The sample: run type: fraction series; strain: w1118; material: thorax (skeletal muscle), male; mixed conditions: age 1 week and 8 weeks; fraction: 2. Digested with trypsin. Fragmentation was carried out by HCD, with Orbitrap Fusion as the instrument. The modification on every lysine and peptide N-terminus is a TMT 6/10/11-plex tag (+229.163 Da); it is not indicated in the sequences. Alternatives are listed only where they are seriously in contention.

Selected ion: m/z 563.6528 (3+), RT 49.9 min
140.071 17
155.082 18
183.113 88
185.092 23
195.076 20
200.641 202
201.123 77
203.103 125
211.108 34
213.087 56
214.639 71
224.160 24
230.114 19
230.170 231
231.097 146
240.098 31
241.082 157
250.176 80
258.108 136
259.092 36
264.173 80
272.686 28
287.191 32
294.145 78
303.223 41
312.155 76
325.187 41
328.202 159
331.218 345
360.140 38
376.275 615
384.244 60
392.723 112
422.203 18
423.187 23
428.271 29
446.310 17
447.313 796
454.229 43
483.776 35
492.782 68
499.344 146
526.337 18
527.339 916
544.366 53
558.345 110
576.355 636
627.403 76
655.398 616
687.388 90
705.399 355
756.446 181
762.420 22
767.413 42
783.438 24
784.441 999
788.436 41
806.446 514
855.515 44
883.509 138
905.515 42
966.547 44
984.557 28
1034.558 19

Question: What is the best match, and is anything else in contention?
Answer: TPVQEVTEEAK (very strong, 99%)

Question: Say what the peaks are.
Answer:
376.275 → y1
447.313 → y2
224.160 → y2^2+
576.355 → y3
705.399 → y4
806.446 → y5
905.515 → y6
1034.558 → y7
331.218 → b1
428.271 → b2
527.339 → b3
655.398 → b4
784.441 → b5
883.509 → b6
984.557 → b7
558.345 → y3-H2O
687.388 → y4-H2O
788.436 → y5-H2O
767.413 → b5-NH3
966.547 → b7-H2O
303.223 → a1
499.344 → a3
627.403 → a4
756.446 → a5
855.515 → a6
183.113 → internal-VT-H2O
201.123 → internal-VT
203.103 → internal-TE-CO
213.087 → internal-TE-H2O
230.114 → internal-QE-CO
231.097 → internal-TE
240.098 → internal-QE-H2O
241.082 → internal-EE-H2O
258.108 → internal-QE
259.092 → internal-EE
325.187 → internal-PVQ
360.140 → internal-TEE
454.229 → internal-PVQE
230.170 → tag ion

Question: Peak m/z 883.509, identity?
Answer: The ion b6 gives the peak at m/z 883.509; it corresponds to the first 6 residues (TPVQEV), charge 1+.

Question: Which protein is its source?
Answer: Titin (sls, Q9I7U4), residues 15886 to 15896.

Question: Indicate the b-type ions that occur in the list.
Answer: b1, b2, b3, b4, b5, b6 and b7.